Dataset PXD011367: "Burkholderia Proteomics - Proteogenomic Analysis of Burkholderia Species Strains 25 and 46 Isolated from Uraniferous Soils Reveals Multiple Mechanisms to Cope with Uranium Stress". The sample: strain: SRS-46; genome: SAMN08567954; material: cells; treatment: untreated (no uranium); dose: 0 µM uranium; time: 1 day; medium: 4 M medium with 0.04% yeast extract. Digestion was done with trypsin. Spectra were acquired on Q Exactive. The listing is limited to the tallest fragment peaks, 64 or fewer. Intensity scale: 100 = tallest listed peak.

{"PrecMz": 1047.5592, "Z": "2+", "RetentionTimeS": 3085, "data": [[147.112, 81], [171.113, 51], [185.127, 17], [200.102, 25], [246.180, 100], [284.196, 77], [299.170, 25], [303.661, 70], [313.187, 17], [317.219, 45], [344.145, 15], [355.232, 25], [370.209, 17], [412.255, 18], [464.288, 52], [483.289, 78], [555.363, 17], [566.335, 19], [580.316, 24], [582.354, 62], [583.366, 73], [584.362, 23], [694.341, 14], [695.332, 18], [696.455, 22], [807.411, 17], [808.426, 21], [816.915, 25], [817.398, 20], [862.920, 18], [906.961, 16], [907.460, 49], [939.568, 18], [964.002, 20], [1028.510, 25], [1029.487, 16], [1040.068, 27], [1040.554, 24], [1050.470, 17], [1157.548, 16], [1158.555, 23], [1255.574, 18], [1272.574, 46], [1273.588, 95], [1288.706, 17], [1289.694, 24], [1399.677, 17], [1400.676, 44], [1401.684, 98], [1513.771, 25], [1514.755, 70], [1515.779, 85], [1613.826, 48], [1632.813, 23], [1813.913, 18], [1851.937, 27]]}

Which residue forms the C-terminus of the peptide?
It is lysine (K).

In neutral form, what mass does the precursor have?
The neutral mass is 2093.104 Da, from (m/z − 1.00728) × 2.

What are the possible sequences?
1. VAIAQVLKDEGYIDDFAVK (confidence 0.99)

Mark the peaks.
y(1) = 147.112, y(2) = 246.180, y(3) = 317.219, y(4) = 464.288, y(6) = 694.341, y(7) = 807.411, y(12) = 1399.677, b(2) = 171.113, b(3) = 284.196, b(4) = 355.232, b(5) = 483.289, b(6) = 582.354, b(14) = 1515.779, b(15)-NH3 = 1613.826, int AQV = 299.170, int IAQ = 313.187, int IDD = 344.145, int IAQV = 412.255